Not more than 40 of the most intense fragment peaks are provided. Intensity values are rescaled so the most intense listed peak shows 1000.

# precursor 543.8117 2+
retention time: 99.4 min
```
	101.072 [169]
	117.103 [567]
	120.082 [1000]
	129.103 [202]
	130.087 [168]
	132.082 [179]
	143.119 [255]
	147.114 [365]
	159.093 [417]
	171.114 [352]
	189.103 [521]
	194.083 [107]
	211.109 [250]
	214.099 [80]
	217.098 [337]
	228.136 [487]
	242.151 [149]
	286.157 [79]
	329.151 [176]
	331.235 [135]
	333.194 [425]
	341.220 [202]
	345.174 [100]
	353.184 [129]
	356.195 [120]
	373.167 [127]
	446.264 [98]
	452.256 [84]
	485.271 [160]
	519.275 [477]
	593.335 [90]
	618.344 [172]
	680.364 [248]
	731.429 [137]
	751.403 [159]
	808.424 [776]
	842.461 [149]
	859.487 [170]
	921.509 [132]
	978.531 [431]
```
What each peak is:
228.136 → b2
519.275 → y3
333.194 → y2
159.093 → W immonium
147.114 → y1
211.109 → b2-NH3
129.103 → y1-H2O
341.220 → int(QLV)
618.344 → y4
859.487 → y6
101.072 → Q immonium
130.087 → y1-NH3
842.461 → y6-NH3
731.429 → y5
356.195 → b3
452.256 → b4-NH3
Putative IDs: {"VQQLVWWK": "99%"}
Calculated monoisotopic mass: 1085.6022 Da
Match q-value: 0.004
Observed mass: 1085.609 Da
Order not fixed by the main ion series: V1-Q2

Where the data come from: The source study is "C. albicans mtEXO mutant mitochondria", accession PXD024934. The material is from Candida albicans. Recorded for this sample: material: isolated mitochondria; extract: FASP trypsin digest. Protein digestion was performed with trypsin. Which instrument and fragmentation? LTQ Orbitrap Elite and HCD.